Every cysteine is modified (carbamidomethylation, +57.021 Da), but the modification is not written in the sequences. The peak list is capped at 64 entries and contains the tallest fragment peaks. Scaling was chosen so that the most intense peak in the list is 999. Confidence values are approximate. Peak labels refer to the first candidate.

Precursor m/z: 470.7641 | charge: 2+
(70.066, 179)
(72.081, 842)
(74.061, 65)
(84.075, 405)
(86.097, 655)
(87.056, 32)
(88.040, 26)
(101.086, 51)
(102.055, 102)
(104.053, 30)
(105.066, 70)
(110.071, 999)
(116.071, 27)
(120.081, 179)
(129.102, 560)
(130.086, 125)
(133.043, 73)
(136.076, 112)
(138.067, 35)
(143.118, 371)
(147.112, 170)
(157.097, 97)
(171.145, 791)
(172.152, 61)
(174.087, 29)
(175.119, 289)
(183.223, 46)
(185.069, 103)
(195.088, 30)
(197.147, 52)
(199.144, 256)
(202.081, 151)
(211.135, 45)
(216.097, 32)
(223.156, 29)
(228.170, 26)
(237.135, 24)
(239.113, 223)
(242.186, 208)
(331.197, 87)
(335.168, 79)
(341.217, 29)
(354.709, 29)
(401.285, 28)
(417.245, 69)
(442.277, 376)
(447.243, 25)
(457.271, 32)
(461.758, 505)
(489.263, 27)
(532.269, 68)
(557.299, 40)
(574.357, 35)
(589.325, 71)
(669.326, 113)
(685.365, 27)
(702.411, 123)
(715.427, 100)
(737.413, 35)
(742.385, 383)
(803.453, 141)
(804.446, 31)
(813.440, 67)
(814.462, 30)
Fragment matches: 175.119 y1, 442.277 y4, 557.299 y5, 685.365 y6, 742.385 y7, 199.144 b2, 228.170 a3, 461.758 precursor-H2O^2, 70.066 imm(P), 72.081 imm(V), 88.040 imm(D)
Match: VVGQDPAVR
Certainty: moderate, 75%
Runners-up: HTLALTER (very weak, 15%)

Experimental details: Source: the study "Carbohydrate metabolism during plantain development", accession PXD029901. Sample: Musa AAB Group. Sample conditions: material: fruit pulp; extract: phenol extraction, ammonium acetate precipitation, tryptic digest. The enzyme used for digestion was trypsin. Instrument of acquisition: Q Exactive.